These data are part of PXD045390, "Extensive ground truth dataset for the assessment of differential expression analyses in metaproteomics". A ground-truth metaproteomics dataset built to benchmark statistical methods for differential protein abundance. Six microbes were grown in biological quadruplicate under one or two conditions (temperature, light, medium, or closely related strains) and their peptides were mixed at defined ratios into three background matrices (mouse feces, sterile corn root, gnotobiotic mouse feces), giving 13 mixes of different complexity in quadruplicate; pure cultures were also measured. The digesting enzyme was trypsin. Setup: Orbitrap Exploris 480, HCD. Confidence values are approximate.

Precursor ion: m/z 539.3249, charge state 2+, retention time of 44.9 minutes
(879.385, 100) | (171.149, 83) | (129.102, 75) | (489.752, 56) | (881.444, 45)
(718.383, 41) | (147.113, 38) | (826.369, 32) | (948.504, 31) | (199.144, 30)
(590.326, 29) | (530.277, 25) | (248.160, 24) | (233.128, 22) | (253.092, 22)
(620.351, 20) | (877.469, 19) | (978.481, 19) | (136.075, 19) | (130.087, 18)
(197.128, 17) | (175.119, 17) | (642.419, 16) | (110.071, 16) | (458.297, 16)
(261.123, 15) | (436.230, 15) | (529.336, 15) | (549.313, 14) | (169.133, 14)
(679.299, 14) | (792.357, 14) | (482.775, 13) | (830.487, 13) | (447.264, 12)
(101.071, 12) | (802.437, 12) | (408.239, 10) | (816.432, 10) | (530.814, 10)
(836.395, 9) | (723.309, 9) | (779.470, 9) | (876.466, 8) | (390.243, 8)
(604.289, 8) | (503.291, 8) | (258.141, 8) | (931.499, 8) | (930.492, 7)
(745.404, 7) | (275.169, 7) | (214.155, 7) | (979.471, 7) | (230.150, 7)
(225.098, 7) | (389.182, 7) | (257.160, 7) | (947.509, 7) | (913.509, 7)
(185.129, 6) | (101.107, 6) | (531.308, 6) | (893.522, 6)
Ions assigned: 129.102 -> y1-H2O; 147.113 -> y1; 248.160 -> y2; 620.351 -> b6; 130.087 -> y1-NH3; 642.419 -> y6; 110.071 -> immonium H; 458.297 -> y4; 436.230 -> b4; 529.336 -> y5; 549.313 -> b5; 482.775 -> y9²⁺; 830.487 -> b8; 447.264 -> y8²⁺; 530.814 -> parent-NH3²⁺; 779.470 -> y7; 390.243 -> y7²⁺; 230.150 -> y2-H2O; 185.129 -> b2; 101.107 -> immonium K; 531.308 -> b5-H2O; 893.522 -> y8
Candidate: LANHIAPITK, 99%
Formula: C49H84N14O13
Calculated monoisotopic mass: 1076.6342 Da
Matched intensity: 30%
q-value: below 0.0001